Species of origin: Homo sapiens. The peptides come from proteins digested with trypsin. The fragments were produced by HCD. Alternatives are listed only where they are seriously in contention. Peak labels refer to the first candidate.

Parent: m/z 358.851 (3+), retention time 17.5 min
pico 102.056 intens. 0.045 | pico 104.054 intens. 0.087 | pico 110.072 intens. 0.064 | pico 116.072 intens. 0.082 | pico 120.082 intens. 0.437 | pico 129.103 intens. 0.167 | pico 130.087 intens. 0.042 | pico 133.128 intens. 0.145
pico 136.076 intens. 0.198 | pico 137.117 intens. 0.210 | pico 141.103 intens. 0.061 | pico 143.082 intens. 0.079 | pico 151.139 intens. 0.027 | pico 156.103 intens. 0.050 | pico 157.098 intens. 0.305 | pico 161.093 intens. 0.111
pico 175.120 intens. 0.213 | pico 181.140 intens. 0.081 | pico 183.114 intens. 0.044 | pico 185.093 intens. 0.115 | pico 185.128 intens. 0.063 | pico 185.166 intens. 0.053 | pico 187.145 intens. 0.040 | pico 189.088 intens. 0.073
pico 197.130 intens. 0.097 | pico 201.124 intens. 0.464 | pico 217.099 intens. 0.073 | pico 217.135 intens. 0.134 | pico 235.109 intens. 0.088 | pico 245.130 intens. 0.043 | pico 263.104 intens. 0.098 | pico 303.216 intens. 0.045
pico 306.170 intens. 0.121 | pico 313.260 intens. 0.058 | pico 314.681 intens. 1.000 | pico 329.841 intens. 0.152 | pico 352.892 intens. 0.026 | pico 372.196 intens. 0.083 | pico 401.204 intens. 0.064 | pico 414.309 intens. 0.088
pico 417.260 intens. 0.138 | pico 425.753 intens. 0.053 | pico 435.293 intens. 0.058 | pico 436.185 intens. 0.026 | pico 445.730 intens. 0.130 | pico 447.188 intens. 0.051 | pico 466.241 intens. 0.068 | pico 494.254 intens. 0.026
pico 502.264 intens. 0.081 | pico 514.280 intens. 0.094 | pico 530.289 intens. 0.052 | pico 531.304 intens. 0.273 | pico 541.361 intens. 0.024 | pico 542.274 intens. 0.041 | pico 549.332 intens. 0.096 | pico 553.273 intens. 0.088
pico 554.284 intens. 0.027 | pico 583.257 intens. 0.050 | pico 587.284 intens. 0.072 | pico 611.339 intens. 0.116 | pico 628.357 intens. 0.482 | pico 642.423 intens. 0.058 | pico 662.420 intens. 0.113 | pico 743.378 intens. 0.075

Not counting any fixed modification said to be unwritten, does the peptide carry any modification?
None.

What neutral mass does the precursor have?
With 1.00728 as the proton mass, (m/z − 1.00728) × 3 = 1073.531 Da.

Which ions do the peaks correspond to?
y(1) 175.120, y(2) 303.216, y(3) 417.260, y(4) 531.304, y(5) 628.357, y(5)²⁺ 314.681, y(6) 743.378, y(6)²⁺ 372.196, y(7)²⁺ 445.730, y(8)²⁺ 494.254, y(8)³⁺ 329.841, b(2) 185.093, b(4) 447.188, y(4)-NH3 514.280, y(5)-NH3²⁺ 306.170, a(2) 157.098, PF-CO internal 217.135, FD-CO internal 235.109, PF internal 245.130, FD internal 263.104, immonium F 120.082

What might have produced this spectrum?
SPFDPNNKR [0.99]